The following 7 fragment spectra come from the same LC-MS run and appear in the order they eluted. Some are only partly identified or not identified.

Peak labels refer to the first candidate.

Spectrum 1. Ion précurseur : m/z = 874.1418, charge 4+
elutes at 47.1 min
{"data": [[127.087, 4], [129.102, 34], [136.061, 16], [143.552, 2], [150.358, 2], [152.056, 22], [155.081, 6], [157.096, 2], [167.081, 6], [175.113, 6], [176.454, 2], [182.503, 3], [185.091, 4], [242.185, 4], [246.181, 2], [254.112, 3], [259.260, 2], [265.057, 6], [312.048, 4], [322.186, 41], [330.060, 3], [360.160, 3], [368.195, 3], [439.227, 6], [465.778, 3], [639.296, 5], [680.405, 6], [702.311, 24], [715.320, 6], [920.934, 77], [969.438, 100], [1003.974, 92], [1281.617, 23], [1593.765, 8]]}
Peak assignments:
m/z 322.186: y2
m/z 639.296: y5
m/z 715.320: y13++
m/z 920.934: y17++
m/z 702.311: y19+++
m/z 242.185: b2
m/z 680.405: b8
m/z 1003.974: y19-H3PO4++
m/z 127.087: int PG-CO
m/z 129.102: int GV-CO
m/z 155.081: int PG
m/z 157.096: int GV
m/z 167.081: int PS-H2O
m/z 185.091: int PS
m/z 265.057: int S[Phospho]P
m/z 439.227: int PGGVGA
Best match: LKPGGVGAPSSSS[Phospho]PSPS[Phospho]PSARPGPPPSEEAMDFR
Estimated confidence: very low
Other contenders: LKPGGVGAPSSSSPS[Phospho]PS[Phospho]PSARPGPPPSEEAMDFR (very low); LKPGGVGAPS[Phospho]SSSPSPS[Phospho]PSARPGPPPSEEAMDFR (very low); LKPGGVGAPSS[Phospho]SSPSPS[Phospho]PSARPGPPPSEEAMDFR (very low)
The doubt is over which residue is modified.

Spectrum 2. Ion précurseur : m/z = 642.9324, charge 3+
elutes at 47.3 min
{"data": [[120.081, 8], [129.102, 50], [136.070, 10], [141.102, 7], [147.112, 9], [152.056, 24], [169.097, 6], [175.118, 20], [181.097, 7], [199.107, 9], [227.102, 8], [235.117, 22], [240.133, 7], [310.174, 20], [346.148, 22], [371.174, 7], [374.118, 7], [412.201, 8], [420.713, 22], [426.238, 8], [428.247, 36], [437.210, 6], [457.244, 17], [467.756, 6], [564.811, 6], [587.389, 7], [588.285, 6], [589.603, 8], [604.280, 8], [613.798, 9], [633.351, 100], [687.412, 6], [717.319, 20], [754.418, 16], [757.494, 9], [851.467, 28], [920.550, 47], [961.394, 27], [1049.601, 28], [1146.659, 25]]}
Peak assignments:
m/z 147.112: y1
m/z 310.174: y2
m/z 457.244: y3
m/z 588.285: y4
m/z 717.319: y5
m/z 961.394: y7
m/z 129.102: y1-H2O
m/z 120.081: imm. F
Best match: AKDQNES[Phospho]LDEEMFYK
Estimated confidence: high
Modified residues: phosphorylation on S7
Formula: C79H120N19O33PS
Protein's organism: Homo sapiens

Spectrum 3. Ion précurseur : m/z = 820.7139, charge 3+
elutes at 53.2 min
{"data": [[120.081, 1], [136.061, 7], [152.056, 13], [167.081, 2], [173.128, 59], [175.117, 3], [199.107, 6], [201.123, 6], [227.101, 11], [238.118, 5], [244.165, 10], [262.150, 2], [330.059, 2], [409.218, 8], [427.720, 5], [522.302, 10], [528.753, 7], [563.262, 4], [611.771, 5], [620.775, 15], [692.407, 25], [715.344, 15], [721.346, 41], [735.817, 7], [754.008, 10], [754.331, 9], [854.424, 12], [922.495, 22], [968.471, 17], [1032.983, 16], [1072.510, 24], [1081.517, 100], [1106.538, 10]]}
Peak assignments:
m/z 175.117: y1
m/z 262.150: y2
m/z 409.218: y3
m/z 522.302: y4
m/z 692.407: y6
m/z 922.495: y8
m/z 754.008: y19+++
m/z 201.123: b2
m/z 1106.538: y10-H3PO4
m/z 854.424: y15-H3PO4++
m/z 968.471: y17-H3PO4++
m/z 1081.517: y19-H3PO4++
m/z 173.128: a2
m/z 199.107: int PE-CO
m/z 227.101: int PE
m/z 120.081: imm. F
Best match: SLPELDRDKSDS[Phospho]DTEGLLFSR
Estimated confidence: moderate
Other contenders: SLPELDRDKS[Phospho]DSDTEGLLFSR (very low)
The doubt is over which residue is modified.
Protein's organism: Homo sapiens

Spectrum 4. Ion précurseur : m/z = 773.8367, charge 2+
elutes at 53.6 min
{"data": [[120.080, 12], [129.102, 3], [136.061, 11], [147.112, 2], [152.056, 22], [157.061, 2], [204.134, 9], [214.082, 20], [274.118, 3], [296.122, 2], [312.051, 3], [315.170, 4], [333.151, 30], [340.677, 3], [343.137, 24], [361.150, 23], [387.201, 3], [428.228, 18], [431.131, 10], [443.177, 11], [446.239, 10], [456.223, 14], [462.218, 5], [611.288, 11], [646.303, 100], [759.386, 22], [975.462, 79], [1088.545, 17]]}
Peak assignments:
m/z 147.112: y1
m/z 204.134: y2
m/z 462.218: y4
m/z 646.303: y6
m/z 759.386: y7
m/z 975.462: y9
m/z 1088.545: y10
m/z 129.102: y1-H2O
m/z 157.061: b2-H3PO4
m/z 214.082: b3-H3PO4
m/z 361.150: b4-H3PO4
m/z 443.177: int PSEE
m/z 120.080: imm. F
Best match: SS[Phospho]GFISELPSEEGK
Estimated confidence: moderate
Other contenders: S[Phospho]SGFISELPSEEGK (very low)
The doubt is over which residue is modified.
Protein's organism: Homo sapiens

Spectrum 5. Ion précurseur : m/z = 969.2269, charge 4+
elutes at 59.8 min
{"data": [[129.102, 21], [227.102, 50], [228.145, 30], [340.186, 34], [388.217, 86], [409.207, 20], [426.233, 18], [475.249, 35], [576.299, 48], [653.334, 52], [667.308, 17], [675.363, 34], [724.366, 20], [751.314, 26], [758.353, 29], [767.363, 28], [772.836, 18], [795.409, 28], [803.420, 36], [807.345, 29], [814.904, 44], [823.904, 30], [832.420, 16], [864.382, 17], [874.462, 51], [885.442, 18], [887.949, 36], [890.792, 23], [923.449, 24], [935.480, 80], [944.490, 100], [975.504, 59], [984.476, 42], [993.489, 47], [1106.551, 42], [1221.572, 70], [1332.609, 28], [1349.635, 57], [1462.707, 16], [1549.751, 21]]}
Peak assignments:
m/z 388.217: y4
m/z 475.249: y5
m/z 576.299: y6
m/z 675.363: y7
m/z 803.420: y8
m/z 874.462: y9
m/z 975.504: y10
m/z 1106.551: y11
m/z 1221.572: y12
m/z 1349.635: y13
m/z 1462.707: y14
m/z 1549.751: y15
m/z 228.145: b2
m/z 772.836: b14++
m/z 993.489: b18++
m/z 923.449: b25+++
m/z 129.102: y1-H2O
m/z 1332.609: y13-NH3
m/z 667.308: b13-H3PO4++
m/z 767.363: b15-H3PO4++
m/z 807.345: b15-H2O++
m/z 823.904: b16-H3PO4++
m/z 864.382: b16-NH3++
m/z 887.949: b17-H3PO4++
m/z 944.490: b18-H3PO4++
m/z 984.476: b18-H2O++
m/z 227.102: int PE
m/z 340.186: int IPE
Best match: RAPS[Phospho]VANVGSHC[Carbamidomethyl]DLSLKIPEISIQDMTAQVTSPSGK
Estimated confidence: moderate
Other contenders: RAPSVANVGS[Phospho]HC[Carbamidomethyl]DLSLKIPEISIQDMTAQVTSPSGK (very low)
The doubt is over which residue is modified.
Protein's organism: Homo sapiens

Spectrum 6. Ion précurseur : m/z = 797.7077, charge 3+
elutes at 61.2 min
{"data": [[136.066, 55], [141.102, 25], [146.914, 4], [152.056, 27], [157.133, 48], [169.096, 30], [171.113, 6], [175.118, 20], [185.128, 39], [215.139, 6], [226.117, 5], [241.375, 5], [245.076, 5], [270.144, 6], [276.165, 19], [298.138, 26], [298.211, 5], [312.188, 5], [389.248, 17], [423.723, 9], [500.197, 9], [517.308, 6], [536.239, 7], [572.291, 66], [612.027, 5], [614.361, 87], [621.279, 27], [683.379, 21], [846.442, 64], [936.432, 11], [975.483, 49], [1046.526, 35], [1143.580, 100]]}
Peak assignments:
m/z 175.118: y1
m/z 276.165: y2
m/z 389.248: y3
m/z 517.308: y4
m/z 614.361: y5
m/z 621.279: y10++
m/z 185.128: b2
m/z 298.211: b3
m/z 936.432: b9
m/z 683.379: y6-H3PO4
m/z 846.442: y7-H3PO4
m/z 423.723: y7-H3PO4++
m/z 975.483: y8-H3PO4
m/z 1046.526: y9-H3PO4
m/z 1143.580: y10-H3PO4
m/z 572.291: y10-H3PO4++
m/z 157.133: a2
m/z 141.102: int PA-CO
m/z 169.096: int PA
m/z 171.113: int LG
m/z 215.139: int LT
m/z 226.117: int PQ
m/z 270.144: int TPA
m/z 298.138: int PAE
m/z 312.188: int LTP
Best match: AILGSYDSELTPAEYS[Phospho]PQLTR
Estimated confidence: very high
Modified residues: phosphorylation on S16
Formula: C102H160N25O39P
Protein's organism: Homo sapiens

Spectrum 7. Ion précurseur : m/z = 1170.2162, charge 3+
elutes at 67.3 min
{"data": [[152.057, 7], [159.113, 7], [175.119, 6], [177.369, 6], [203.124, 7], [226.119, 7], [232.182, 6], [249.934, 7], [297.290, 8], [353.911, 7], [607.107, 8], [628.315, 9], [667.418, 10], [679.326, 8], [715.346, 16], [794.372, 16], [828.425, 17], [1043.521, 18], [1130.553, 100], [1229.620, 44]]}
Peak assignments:
m/z 175.119: y1
m/z 628.315: y5
m/z 715.346: y6
m/z 828.425: y7
m/z 1043.521: y9
m/z 1130.553: y10
m/z 1229.620: y11
m/z 159.113: a2
m/z 226.119: int PGA
Best match: SVPGALDKDSLEETEES[Phospho]IDALVSSQLSTNTHR
Estimated confidence: very low
Other contenders: SVPGALDKDS[Phospho]LEETEESIDALVSSQLSTNTHR (very low); SVPGALDKDSLEET[Phospho]EESIDALVSSQLSTNTHR (very low); S[Phospho]VPGALDKDSLEETEESIDALVSSQLSTNTHR (very low)
The doubt is over which residue is modified.

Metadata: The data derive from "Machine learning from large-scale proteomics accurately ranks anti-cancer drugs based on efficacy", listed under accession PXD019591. Taxonomy: Homo sapiens. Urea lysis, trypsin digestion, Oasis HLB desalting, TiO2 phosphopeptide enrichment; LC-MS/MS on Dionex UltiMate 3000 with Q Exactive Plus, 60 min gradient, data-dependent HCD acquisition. Conditions of this sample: material: cancer cell line. The digestion used trypsin. Spectrometer: Q Exactive Plus.